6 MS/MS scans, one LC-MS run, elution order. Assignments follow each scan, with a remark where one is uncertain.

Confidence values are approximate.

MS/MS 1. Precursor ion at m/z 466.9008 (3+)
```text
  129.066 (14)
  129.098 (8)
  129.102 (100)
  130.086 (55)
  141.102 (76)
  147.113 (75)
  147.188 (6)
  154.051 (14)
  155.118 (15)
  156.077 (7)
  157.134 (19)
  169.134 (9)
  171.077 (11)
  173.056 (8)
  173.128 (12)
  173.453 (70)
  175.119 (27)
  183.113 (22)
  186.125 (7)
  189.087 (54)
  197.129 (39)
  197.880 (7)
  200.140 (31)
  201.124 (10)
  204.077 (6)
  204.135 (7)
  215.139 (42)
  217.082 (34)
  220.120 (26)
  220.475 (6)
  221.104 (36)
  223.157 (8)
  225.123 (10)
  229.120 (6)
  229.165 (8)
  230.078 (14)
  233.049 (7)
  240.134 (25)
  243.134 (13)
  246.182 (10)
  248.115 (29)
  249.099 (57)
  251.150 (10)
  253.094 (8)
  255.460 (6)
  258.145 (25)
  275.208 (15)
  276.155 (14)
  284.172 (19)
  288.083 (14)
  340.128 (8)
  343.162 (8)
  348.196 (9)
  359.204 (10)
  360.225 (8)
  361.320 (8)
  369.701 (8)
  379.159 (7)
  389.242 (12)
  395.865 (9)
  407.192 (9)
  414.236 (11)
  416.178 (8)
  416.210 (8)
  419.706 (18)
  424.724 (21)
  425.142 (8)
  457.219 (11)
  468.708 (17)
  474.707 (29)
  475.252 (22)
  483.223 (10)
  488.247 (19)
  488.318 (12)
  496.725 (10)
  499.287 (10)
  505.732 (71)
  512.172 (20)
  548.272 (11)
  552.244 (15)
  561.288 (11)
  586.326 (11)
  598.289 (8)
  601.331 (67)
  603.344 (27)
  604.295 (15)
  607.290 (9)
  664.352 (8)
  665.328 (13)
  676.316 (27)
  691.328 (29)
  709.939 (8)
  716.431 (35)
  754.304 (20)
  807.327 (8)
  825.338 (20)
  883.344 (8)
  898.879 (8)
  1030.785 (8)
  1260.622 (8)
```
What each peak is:
147.113	y1 +K
276.155	y2 +E
389.242	y3 +I
561.288	y5 +GD
676.316	y6 +D
407.192	y7^2 +H
607.290	y11^2
186.125	b1 +(+57.02)-K
499.287	b4 +ALE
586.326	b5 +S
419.706	b7^2 +HD
505.732	b9^2 +GD
129.102	y1-H2O
130.086	y1-NH3
258.145	y2-H2O
598.289	y11-H2O^2
240.134	b2-NH3
496.725	b9-H2O^2
229.165	a2
288.083	DGD internal
340.128	SHD internal
425.142	HDGD internal
Sequence: (+57.02)-KALESHDGDIEK (tentative) / K(+57.02)ALESHDGDIEK (speculative)
The doubt is over which residue is modified.

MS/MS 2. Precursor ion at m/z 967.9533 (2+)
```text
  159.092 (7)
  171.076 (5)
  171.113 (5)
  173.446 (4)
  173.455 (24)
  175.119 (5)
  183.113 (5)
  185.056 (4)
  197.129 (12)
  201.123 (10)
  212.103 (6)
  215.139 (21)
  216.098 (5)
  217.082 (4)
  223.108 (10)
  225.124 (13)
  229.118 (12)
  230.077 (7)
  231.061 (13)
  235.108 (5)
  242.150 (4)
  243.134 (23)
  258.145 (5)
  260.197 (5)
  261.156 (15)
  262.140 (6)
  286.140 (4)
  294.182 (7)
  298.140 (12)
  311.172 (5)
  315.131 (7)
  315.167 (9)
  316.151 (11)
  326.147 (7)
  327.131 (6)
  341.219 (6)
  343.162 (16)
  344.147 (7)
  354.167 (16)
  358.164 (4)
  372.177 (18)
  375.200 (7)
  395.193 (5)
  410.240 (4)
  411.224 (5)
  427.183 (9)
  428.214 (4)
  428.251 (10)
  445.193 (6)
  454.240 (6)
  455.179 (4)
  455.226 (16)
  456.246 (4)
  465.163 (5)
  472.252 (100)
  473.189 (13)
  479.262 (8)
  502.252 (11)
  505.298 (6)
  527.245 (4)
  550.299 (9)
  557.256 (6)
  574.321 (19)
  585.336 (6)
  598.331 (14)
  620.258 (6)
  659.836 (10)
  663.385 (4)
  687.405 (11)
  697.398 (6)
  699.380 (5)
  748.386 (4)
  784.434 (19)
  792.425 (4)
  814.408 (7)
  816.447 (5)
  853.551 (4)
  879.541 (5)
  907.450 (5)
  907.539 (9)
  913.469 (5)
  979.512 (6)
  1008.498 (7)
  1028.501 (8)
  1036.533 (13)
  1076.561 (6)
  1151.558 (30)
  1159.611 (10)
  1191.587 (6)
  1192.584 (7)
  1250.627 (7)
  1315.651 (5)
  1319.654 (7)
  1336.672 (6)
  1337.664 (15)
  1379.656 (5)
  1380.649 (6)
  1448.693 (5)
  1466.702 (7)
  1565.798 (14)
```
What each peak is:
261.156	y2 +NK
375.200	y3 +N
472.252	y4 +P
585.336	y5 +I
699.380	y6 +N
814.408	y7 +D
913.469	y8 +V
1028.501	y9 +D
1315.651	y12 +STV
231.061	b2 +N(+0.98)D
344.147	b3 +I
473.189	b4 +E
620.258	b5 +F
454.240	y4-H2O
455.226	y4-NH3
455.179	b4-H2O
316.151	a3
445.193	a4
326.147	PNN internal
343.162	DNI internal
358.164	DIE internal
Sequence: N(+0.98)DIEFSTVDVDNIPNNK (firm)

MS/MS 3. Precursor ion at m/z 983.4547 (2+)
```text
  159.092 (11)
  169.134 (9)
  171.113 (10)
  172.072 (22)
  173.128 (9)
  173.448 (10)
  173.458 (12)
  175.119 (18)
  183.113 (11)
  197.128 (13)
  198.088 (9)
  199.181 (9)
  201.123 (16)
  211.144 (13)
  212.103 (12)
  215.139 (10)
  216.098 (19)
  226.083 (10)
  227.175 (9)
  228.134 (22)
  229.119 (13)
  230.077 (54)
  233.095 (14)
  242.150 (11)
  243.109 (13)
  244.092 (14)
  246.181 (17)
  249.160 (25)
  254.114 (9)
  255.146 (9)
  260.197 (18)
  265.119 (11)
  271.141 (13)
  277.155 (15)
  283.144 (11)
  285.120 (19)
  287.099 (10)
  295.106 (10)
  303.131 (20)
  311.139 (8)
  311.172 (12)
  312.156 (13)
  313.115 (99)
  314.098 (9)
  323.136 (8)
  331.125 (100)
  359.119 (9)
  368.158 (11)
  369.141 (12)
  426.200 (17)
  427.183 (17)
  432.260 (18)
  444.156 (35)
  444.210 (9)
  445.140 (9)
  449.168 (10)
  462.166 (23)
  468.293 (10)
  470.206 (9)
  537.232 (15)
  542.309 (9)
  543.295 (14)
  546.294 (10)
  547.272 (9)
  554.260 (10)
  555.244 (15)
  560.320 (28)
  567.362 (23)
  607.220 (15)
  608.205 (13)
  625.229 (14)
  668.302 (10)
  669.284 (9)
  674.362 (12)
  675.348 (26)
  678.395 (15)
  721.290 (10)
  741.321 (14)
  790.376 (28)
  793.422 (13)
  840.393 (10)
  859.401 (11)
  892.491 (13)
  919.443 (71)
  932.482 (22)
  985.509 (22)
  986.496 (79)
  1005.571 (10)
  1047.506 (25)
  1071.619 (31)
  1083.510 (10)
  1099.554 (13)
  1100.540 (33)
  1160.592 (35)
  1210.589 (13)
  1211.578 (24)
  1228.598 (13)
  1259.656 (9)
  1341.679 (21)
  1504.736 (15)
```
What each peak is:
246.181	y2 +VK
432.260	y3 +W
560.320	y4 +Q
675.348	y5 +N(+0.98)
790.376	y6 +D
986.496	y8 +PV
1100.540	y9 +N
1228.598	y10 +Q
1341.679	y11 +I
1504.736	y12 +Y
230.077	b2 +DN
331.125	b3 +T
462.166	b4 +M
625.229	b5 +Y
542.309	y4-H2O
543.295	y4-NH3
1083.510	y9-NH3
1210.589	y10-H2O
1211.578	y10-NH3
313.115	b3-H2O
314.098	b3-NH3
444.156	b4-H2O
445.140	b4-NH3
607.220	b5-H2O
608.205	b5-NH3
721.290	b6-NH3
303.131	a3
169.134	PV-CO internal
197.128	PV internal
198.088	NT-H2O internal
212.103	NP internal
216.098	NT internal
233.095	TM internal
242.150	IQ internal
243.109	QN internal
244.092	N(+0.98)Q internal
249.160	YI-CO internal
277.155	YI internal
311.172	NPV internal
312.156	PVD internal
359.119	DN(+0.98)Q internal
426.200	NPVD internal
427.183	PVDN(+0.98) internal
555.244	PVDN(+0.98)Q internal
741.321	PVDN(+0.98)QW internal
159.092	immonium W
Sequence: DNTMYIQNPVDN(+0.98)QWVK (firm)

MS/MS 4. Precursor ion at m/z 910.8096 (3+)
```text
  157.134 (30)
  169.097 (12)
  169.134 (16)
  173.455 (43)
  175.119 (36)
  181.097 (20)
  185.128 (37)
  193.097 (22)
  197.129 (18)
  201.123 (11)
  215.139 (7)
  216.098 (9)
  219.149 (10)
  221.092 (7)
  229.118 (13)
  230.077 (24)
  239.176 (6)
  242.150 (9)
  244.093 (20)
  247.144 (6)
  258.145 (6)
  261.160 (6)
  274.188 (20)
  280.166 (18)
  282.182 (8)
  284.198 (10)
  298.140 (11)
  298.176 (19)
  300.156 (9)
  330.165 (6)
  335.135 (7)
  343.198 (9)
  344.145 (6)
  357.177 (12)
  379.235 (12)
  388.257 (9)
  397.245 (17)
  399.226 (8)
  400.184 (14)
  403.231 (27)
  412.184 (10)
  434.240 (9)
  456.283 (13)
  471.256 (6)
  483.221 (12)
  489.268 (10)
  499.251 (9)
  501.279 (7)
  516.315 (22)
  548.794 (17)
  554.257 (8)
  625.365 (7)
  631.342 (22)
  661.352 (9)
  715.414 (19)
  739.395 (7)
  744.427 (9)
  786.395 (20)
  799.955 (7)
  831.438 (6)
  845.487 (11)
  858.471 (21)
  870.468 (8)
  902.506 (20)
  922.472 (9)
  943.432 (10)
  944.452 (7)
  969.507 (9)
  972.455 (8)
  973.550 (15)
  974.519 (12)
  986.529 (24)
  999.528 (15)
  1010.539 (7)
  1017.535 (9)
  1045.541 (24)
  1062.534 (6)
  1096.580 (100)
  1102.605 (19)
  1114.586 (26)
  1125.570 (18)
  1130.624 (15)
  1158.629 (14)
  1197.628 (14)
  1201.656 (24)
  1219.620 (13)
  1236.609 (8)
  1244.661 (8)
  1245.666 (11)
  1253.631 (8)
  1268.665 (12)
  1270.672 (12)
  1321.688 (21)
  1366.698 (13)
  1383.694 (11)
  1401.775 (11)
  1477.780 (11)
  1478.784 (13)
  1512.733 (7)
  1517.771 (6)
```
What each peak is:
175.119	y1 +R
274.188	y2 +V
403.231	y3 +E
516.315	y4 +I
631.342	y5 +D
744.427	y6 +I
858.471	y7 +N
986.529	y8 +Q
1114.586	y9 +Q
1270.672	y11 +GV
185.128	b2 +AI
284.198	b3 +V
399.226	b4 +D
870.468	b8
1017.535	b9 +F
1130.624	b10 +L
1244.661	b11 +N
1517.771	b14 +TN(+0.98)G
969.507	y8-NH3
1096.580	y9-H2O
548.794	y9-H2O^2
922.472	y16-NH3^2
1321.688	y23-NH3^2
999.528	b9-H2O
157.134	a2
400.184	N(+0.98)GVQ internal
1245.666	b11 M+1
Sequence: AIVDISRDFLNTN(+0.98)GVQQNIDIEVR (good) / AIVDISRDFLN(+0.98)TNGVQQNIDIEVR (speculative)
The doubt is over which residue is modified.

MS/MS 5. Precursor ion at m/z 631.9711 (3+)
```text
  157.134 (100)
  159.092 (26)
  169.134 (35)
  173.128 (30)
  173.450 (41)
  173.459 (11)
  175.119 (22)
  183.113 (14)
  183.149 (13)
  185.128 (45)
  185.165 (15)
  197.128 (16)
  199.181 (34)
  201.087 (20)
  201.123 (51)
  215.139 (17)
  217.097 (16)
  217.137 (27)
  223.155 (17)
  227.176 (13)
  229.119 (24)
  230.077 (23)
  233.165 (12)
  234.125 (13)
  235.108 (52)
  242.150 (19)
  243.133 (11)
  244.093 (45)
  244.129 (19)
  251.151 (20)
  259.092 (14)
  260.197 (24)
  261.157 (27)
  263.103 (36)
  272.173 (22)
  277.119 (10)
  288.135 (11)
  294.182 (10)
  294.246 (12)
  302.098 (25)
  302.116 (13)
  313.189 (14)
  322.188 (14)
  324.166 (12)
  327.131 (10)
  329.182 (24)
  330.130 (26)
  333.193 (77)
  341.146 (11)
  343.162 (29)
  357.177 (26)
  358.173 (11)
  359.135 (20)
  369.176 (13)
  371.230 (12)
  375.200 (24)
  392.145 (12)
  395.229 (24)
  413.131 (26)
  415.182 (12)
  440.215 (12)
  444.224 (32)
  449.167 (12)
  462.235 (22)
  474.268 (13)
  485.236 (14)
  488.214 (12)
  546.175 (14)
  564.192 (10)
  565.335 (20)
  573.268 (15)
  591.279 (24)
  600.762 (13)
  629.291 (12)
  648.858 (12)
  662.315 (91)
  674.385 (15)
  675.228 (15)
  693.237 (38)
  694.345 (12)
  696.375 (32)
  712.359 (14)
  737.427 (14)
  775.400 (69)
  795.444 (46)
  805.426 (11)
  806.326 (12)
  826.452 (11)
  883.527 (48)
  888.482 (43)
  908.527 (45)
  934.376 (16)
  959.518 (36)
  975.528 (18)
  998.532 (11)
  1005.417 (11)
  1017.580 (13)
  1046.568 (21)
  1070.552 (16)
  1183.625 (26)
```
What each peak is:
333.193	y2 +WK
462.235	y3 +E
591.279	y4 +E
662.315	y5 +A
775.400	y6 +L
888.482	y7 +L
959.518	y8 +A
263.103	b2 +FD
392.145	b3 +E
564.192	b5 +N(+0.98)G
693.237	b6 +E
806.326	b7 +L
934.376	b8 +Q
1005.417	b9 +A
444.224	y3-H2O
573.268	y4-H2O
1070.552	y9-NH3
675.228	b6-H2O
235.108	a2
302.098	EN(+0.98)G internal
313.189	LQA internal
330.130	AEE internal
415.182	N(+0.98)GEL internal
159.092	immonium W
Sequence: FDEN(+0.98)GELQALLAEEWK selected as M+1 (good)

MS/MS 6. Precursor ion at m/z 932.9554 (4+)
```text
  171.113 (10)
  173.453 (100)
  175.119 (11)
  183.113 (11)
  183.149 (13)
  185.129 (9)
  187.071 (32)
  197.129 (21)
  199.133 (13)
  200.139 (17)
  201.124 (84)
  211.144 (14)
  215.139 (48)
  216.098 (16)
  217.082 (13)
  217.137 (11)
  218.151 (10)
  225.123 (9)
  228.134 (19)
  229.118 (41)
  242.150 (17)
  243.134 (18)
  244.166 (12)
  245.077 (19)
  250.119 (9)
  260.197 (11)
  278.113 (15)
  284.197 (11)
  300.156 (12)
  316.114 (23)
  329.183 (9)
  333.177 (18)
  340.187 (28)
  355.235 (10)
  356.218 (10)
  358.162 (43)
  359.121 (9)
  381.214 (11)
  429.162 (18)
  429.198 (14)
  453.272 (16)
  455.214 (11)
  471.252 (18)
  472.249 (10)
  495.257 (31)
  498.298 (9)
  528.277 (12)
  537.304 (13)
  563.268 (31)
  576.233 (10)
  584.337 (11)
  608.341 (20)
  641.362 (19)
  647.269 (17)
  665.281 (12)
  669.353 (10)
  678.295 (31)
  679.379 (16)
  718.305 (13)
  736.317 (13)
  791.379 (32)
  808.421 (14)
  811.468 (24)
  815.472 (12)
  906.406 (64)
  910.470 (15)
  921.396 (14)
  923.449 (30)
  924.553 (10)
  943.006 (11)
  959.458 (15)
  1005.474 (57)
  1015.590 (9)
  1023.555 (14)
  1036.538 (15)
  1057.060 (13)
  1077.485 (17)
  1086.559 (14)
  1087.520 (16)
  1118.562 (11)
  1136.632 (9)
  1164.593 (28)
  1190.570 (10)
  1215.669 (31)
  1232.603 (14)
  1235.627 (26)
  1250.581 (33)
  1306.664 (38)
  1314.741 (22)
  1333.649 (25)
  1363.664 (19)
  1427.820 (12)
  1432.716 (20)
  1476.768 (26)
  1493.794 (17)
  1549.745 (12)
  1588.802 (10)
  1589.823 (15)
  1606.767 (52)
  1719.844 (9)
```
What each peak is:
333.177	y3 +GEK
563.268	y5 +TE
678.295	y6 +D
791.379	y7 +I
906.406	y8 +D
1005.474	y9 +V
1118.562	y10 +L
1232.603	y11 +N
1333.649	y12 +T
1432.716	y13 +V
1588.802	y15 +GV
665.281	b6
736.317	b7 +A
921.396	b9 +GQ
1077.485	b11 +VG
1190.570	b12 +I
429.162	b4-H2O
576.233	b5-H2O
647.269	b6-H2O
718.305	b7-H2O
300.156	LAD internal
316.114	ADE internal
329.183	TNL internal
358.162	DEL internal
429.198	LADE internal
Sequence: ETTDFAAGQVGIMLADELNYGVVTNLVDIDTEGEK selected as M+1 (good)

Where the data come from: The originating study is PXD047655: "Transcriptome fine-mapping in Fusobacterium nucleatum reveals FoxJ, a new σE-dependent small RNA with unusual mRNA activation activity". Species of origin: Fusobacterium nucleatum subsp. nucleatum ATCC 23726. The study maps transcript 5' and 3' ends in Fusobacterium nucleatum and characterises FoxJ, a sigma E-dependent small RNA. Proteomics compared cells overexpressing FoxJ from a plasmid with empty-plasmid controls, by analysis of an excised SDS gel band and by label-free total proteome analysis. Digestion of the proteins employed trypsin. The measurements used Orbitrap Fusion as the mass spectrometer and HCD for fragmentation.